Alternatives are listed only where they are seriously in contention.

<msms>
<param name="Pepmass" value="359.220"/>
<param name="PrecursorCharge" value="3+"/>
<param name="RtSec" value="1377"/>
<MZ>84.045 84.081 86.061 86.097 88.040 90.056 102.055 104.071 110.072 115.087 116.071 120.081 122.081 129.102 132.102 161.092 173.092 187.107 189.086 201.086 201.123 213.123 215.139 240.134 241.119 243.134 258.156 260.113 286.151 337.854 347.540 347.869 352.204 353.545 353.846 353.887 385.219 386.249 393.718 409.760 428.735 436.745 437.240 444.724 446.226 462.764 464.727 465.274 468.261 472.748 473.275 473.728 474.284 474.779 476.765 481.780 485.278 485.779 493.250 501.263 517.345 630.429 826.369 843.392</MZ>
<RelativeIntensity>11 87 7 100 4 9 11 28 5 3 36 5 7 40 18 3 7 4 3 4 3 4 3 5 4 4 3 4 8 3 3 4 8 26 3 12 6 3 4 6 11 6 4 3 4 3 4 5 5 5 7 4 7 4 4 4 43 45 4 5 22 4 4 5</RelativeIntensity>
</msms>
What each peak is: {"132.102": "y_1 +L", "517.345": "y_4 +TRK", "630.429": "y_5 +I", "409.760": "y_7^2+ +ST", "474.284": "y_8^2+ +E", "173.092": "b_3^2+ +KES", "446.226": "b_4 +T", "465.274": "y_8-H2O^2+", "240.134": "b_2-H2O", "241.119": "b_2-NH3", "353.545": "prec-NH3^3+", "386.249": "internal-TRK", "84.045": "E-H2O immonium", "84.081": "K-NH3 immonium", "86.097": "L/I immonium", "102.055": "E immonium"}
Best hit: KESTITRKL 99%
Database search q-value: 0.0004 | Residues the ladder does not order: T6-K8

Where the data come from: The sample comes from Homo sapiens. Experimental condition: strain: HMy2.C1R transfected with HLA-B*40:02; material: B lymphoblastoid cells; extract: HLA class I-bound peptides (W6/32 immunoaffinity, acid elution). Data were acquired on peptides that had not been treated with a protease. Fragment spectra were generated by HCD and measured on Q Exactive.